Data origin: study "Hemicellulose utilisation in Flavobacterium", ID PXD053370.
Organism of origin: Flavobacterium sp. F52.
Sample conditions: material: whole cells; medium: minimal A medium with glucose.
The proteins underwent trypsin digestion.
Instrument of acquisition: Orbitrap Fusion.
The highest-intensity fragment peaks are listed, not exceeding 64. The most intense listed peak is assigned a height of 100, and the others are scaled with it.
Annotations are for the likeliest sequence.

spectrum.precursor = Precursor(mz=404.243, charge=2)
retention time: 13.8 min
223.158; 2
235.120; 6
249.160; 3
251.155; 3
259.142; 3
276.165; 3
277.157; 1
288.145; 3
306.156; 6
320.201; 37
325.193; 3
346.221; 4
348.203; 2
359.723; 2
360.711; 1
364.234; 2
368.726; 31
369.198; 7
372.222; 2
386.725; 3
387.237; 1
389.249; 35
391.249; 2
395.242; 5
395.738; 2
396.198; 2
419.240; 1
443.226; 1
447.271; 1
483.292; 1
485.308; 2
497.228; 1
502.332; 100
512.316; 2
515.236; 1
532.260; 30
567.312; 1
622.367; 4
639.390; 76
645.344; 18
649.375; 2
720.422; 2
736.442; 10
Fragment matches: internal-PH 235.120; y2-NH3 259.142; y2 276.165; b3-H2O 288.145; b3 306.156; y5^2 320.201; internal-PHL 348.203; y6-H2O^2 359.723; internal-HLI 364.234; y6^2 368.726; y3-NH3 372.222; y3 389.249; precursor-H2O^2 395.242; b4 419.240; y4-NH3 485.308; y4 502.332; y5-NH3 622.367; y5 639.390; y6 736.442
First choice: APHLITR
Posterior probability: 0.99
Modified residues: none; Elemental formula: C36H62N12O9; Calculated monoisotopic mass: 806.4763 Da; Cleavages seen: 5 of 6; Neutral mass: 806.471 Da; Residues the ladder does not order: T6-R7